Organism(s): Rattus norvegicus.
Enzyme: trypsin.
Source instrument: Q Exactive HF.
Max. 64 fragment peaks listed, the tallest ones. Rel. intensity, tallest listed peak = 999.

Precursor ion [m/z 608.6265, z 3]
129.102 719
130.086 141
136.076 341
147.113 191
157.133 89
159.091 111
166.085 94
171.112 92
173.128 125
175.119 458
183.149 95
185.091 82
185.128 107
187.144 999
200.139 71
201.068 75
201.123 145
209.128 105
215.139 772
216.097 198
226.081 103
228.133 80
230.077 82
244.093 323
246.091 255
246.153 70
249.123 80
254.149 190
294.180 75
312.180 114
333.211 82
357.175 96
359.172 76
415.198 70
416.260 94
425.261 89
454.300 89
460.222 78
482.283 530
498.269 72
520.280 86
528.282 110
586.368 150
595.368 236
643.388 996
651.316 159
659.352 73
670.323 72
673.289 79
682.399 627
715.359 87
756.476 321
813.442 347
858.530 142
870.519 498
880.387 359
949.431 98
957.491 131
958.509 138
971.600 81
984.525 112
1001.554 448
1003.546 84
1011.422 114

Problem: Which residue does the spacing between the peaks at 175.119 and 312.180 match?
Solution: Between the peaks lies a gap of 137.061, matching histidine (H), for which the residue mass is 137.059.

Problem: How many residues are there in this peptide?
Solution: Length: 15 residues.

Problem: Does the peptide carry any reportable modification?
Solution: No reportable modification.

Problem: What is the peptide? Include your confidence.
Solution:
1) KYDLMNDMMSLGIHR (confidence 99%)

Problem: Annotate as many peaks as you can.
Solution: 136.076 -> immonium Y, 175.119 -> y(1), 312.180 -> y(2), 359.172 -> LMN internal, 425.261 -> y(3), 482.283 -> y(4), 520.280 -> b(4), 595.368 -> y(5), 651.316 -> b(5), 682.399 -> y(6), 813.442 -> y(7), 880.387 -> b(7), 1011.422 -> b(8)

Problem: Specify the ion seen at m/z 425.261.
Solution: Identity of m/z 425.261: y(3) - the last 3 residues (IHR), charge 1+.

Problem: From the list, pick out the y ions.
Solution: y1, y2, y3, y4, y5, y6 and y7.